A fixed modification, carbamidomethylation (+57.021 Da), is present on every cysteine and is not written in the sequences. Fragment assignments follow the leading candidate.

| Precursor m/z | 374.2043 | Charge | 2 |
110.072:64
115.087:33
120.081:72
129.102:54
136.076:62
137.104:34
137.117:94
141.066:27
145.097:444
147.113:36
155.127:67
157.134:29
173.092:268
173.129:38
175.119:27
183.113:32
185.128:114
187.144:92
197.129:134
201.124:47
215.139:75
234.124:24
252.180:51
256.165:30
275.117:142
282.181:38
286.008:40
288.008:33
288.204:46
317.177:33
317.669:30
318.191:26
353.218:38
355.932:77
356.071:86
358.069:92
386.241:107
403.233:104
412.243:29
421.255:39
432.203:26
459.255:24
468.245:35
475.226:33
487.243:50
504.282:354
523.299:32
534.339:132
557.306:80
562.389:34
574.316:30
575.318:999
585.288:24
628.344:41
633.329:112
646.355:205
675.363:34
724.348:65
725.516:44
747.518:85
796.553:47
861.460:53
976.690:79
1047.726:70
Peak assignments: 185.128 -> y1 +R[Label:13C(6)15N(4)]; 256.165 -> y2 +A; 403.233 -> y3 +F; 504.282 -> y4 +T; 575.318 -> y5 +A; 646.355 -> y6 +A; 173.092 -> b2 +TA; 557.306 -> y5-H2O; 628.344 -> y6-H2O; 145.097 -> a2; 120.081 -> imm(F)
Top hit: TAATFAR[Label:13C(6)15N(4)]
Estimated confidence: confident, 99%
Modified residues: a heavy SILAC label on R7 | Calculated mass: 746.3951 Da | Precursor error: -1.3 ppm | Explained intensity: 48% | Protein's organism: Homo sapiens | Stretches of unproven order: none

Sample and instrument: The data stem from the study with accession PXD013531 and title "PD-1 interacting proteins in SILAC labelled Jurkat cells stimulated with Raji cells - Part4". This one is from Homo sapiens. The peptides come from proteins digested with trypsin. Data acquired on Orbitrap Fusion Lumos. Peaks come from MaxQuant's processed lists, in which most multiply charged fragments are given as 1+.